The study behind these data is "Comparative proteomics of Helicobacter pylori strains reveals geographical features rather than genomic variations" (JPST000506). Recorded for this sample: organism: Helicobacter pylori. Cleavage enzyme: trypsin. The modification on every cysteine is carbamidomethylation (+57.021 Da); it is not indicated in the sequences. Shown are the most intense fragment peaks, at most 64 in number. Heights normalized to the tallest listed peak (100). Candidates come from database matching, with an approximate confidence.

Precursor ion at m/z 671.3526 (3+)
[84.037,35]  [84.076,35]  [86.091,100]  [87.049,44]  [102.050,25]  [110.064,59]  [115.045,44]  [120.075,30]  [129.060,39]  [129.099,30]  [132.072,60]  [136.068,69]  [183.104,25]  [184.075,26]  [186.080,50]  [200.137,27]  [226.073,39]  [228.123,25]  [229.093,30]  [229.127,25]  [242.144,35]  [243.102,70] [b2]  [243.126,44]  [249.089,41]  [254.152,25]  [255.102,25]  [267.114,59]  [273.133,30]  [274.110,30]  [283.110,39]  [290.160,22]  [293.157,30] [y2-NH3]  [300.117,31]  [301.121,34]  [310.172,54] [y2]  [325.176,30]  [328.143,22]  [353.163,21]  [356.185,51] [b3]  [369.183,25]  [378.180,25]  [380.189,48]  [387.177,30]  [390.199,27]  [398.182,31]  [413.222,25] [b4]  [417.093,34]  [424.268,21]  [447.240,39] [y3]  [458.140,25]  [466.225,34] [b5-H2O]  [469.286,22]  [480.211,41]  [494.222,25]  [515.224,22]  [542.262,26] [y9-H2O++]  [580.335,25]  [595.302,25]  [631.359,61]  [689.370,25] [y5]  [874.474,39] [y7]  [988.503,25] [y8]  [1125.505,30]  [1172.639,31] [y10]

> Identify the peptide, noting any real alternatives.
- NQIGANIEALNNALEHYK: secure

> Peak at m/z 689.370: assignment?
That peak, m/z 689.370, is y5: the last 5 residues (LEHYK), charge 1+.